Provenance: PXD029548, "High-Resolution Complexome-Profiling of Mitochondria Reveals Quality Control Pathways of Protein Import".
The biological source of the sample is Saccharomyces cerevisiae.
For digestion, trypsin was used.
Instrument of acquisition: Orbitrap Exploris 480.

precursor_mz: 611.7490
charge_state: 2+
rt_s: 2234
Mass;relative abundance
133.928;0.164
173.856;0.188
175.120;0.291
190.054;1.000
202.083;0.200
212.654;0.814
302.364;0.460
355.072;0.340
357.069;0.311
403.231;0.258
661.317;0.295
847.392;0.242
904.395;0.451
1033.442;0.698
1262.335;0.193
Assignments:
m/z 175.120: y1 +R
m/z 403.231: y3 +VE
m/z 661.317: y5 +EE
m/z 847.392: y7 +GE
m/z 904.395: y8 +G
m/z 1033.442: y9 +E
m/z 190.054: b1 +(ac)-M(ox)
Plausible peptides:
1. (ac)-M(ox)EGGEEEVER | very strong
Formula: C47H75N13O23S
Theoretical neutral mass: 1221.4819 Da
Source protein: Dipeptidyl aminopeptidase B (DAP2, P18962)
Protein positions: 1-10
Taxon: Saccharomyces cerevisiae
Neutral mass: 1221.483 Da